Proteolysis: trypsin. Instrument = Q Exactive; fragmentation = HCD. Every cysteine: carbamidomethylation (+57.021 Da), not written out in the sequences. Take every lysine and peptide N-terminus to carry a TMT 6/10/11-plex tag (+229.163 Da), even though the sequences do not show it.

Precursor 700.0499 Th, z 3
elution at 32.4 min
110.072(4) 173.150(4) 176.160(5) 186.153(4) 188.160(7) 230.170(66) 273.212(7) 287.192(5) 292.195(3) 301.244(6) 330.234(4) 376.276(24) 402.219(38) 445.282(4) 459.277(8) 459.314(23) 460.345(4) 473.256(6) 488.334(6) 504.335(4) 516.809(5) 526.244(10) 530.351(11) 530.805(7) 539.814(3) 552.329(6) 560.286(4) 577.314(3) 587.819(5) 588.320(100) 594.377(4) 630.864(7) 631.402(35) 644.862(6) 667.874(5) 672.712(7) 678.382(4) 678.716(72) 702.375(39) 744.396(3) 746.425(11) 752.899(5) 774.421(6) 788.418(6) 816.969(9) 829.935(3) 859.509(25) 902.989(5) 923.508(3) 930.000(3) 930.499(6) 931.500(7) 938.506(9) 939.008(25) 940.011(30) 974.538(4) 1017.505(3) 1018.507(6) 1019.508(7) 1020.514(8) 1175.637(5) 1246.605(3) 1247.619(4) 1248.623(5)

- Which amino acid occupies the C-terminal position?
  K (lysine).

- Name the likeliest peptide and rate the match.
  GDASKE[Methyl]DIDTAM[Oxidation]K [high]

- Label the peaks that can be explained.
  588.320 (b7++), 678.716 (p-CH4SO+++), 230.170 (intact tag), 702.375 (b9++), 402.219 (b2), 631.402 (y4-CH4SO), 859.509 (y6-CH4SO), 376.276 (y1), 459.314 (y2-CH4SO), 746.425 (y5-CH4SO), 530.351 (y3-CH4SO), 459.277 (b5++), 530.805 (b6++), 473.256 (b3), 644.862 (b8++), 788.418 (b11++), 752.899 (b10++), 1175.637 (b7), 287.192 (b1), 974.538 (y7-CH4SO), 560.286 (b4), 923.508 (y6)

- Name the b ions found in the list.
  b1, b2, b3, b4, b5, b6, b7, b8, b9, b10 and b11.